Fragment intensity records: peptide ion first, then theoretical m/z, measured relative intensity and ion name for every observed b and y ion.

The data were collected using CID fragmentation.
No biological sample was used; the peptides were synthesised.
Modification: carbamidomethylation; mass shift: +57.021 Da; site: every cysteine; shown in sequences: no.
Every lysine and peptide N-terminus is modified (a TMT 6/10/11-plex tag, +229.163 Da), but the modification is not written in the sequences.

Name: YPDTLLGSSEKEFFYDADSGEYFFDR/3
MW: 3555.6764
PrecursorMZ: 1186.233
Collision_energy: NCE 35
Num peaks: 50
393.234 18 b1
437.214 2 y3
490.286 1 b2
584.283 4 y4
605.313 40 b3
706.361 5 b4
747.346 18 y5
819.445 8 b5
825.461 10 b11++
876.389 9 y6
889.870 25 y14++
932.529 13 b6
933.410 7 y7
954.392 2 y15++
963.517 22 b13++
989.551 4 b7
1020.442 100 y8
1037.051 22 b14++
1076.583 5 b8
1118.583 22 b15++
1133.021 33 y16++
1135.469 18 y9
1163.615 3 b9
1176.096 14 b16++
1197.542 2 y17++
1206.506 68 y10
1211.615 7 b17++
1241.058 8 y18++
1269.128 75 b18++
1284.574 7 y19++
1292.657 11 b10
1312.644 18 b19++
1321.533 15 y11
1341.155 2 b20++
1369.627 13 y21++
1405.676 18 b21++
1426.169 10 y22++
1476.693 98 y23++
1484.596 16 y12
1487.208 7 b22++
1534.206 6 y24++
1560.742 11 b23++
1582.732 56 y25++
1631.665 15 y13
1634.276 2 b24++
1649.915 2 b11
1691.790 98 b25++
1778.958 15 b12
1907.776 4 y15
1926.026 1 b13

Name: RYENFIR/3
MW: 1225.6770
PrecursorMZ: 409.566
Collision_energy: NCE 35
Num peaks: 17
175.119 36 y1
193.639 10 b1++
218.139 3 y3++
275.171 4 b2++
288.203 23 y2
339.682 35 y5++
386.271 10 b1
396.714 33 b4++
421.214 4 y6++
435.271 38 y3
470.248 100 b5++
526.790 49 b6++
549.314 38 y4
678.377 6 b3
792.420 2 b4
841.420 4 y6
939.489 8 b5

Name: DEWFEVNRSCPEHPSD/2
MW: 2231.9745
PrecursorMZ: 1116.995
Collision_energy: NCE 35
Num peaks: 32
345.197 8 b1
474.240 5 b2
599.749 1 y10++
653.325 1 b8++
660.319 9 b3
681.284 7 y6
776.856 3 b10++
787.339 1 y13++
807.387 7 b4
825.383 3 b11++
841.315 1 y7
880.378 1 y14++
889.904 26 b12++
928.346 6 y8
936.430 24 b5
944.900 41 y15++
958.433 100 b13++
1006.960 5 b14++
1035.499 10 b6
1050.476 11 b15++
1084.448 29 y9
1149.541 4 b7
1198.491 7 y10
1297.559 8 y11
1305.642 2 b8
1426.602 4 y12
1552.705 5 b10
1573.670 2 y13
1759.749 6 y14
1778.801 8 b12
1888.792 4 y15
1915.859 5 b13

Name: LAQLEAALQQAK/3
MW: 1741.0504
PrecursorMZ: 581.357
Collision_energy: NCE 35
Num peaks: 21
288.189 7 y3++
343.254 15 b1
352.219 9 y4++
376.276 100 y1
408.761 6 y5++
414.291 1 b2
444.279 5 y6++
447.313 76 y2
479.798 2 y7++
542.350 12 b3
544.319 3 y8++
655.434 2 b4
700.409 1 y11++
703.430 25 y4
784.477 6 b5
816.514 3 y5
855.514 7 b6
887.551 1 y6
926.551 28 b7
1039.635 18 b8
1167.693 4 b9

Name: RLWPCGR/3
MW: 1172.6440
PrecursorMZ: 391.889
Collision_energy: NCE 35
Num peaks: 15
116.574 1 y2++
175.119 9 y1
193.639 22 b1++
232.140 6 y2
245.116 25 y4++
250.181 9 b2++
338.155 2 y5++
343.221 20 b3++
471.763 25 b5++
489.224 100 y4
499.355 2 b2
500.273 35 b6++
675.303 7 y5
685.435 2 b3
788.387 4 y6